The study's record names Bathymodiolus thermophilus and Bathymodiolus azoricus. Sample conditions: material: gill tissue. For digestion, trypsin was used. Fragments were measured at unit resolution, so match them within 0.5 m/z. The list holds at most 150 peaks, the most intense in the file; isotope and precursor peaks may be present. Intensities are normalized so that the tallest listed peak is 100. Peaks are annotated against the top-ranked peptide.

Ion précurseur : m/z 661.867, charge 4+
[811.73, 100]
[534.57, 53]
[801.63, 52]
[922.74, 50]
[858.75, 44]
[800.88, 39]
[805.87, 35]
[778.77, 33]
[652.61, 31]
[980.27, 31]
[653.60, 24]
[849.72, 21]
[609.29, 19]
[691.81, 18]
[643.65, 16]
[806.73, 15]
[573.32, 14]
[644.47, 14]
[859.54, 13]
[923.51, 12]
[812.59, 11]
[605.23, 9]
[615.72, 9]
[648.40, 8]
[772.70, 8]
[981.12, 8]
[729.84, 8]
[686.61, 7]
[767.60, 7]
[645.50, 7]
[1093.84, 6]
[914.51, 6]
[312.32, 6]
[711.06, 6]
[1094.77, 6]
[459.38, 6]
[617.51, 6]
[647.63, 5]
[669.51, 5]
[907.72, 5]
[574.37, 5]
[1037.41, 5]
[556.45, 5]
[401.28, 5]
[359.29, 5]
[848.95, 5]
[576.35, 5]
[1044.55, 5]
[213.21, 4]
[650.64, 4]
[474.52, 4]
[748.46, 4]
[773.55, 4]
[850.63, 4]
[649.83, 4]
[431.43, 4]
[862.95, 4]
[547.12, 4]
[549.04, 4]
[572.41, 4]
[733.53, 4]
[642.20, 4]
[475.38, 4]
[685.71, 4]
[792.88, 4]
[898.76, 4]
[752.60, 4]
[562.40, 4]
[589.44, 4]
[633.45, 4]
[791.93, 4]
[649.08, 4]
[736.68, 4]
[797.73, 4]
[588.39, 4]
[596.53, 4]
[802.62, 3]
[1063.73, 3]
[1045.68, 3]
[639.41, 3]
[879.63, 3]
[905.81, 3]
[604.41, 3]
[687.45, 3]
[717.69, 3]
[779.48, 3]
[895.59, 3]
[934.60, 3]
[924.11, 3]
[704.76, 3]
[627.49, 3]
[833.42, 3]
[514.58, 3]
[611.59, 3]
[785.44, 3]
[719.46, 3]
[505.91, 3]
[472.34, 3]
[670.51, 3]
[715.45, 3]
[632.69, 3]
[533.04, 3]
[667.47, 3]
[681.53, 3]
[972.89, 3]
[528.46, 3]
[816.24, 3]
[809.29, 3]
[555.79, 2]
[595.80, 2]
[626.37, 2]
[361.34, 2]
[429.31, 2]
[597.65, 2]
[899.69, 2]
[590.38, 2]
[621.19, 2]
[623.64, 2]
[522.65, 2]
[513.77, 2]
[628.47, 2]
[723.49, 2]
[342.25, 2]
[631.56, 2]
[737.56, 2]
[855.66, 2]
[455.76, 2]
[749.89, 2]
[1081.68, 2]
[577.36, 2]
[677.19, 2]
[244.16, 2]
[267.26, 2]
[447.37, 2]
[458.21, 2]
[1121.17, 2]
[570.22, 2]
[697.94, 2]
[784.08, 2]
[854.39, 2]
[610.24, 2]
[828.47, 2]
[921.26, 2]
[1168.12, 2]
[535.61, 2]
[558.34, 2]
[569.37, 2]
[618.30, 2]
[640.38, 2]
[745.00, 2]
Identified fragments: y11++ = 652.61; y14++ = 800.88; y14+++ = 534.57; y15++ = 858.75; y16++ = 922.74; y16+++ = 615.72; y17++ = 980.27; y18+++ = 691.81; y20+++ = 778.77; y21+++ = 811.73; b2 = 213.21; b3 = 312.32; b4 = 459.38; b5 = 573.32; b9 = 1044.55; y11-H2O++ = 643.65; b5 M+1 = 574.37; b9 M+1 = 1045.68
Peptide call: VIVFNLDQDPSILLESDKETLKK
ID confidence: 99%
Mods: none
Share of listed intensity explained: 42%
Neutral mass: 2643.439 Da
Residues whose order the peaks leave open: V1-I2, P10-I12, L13-K23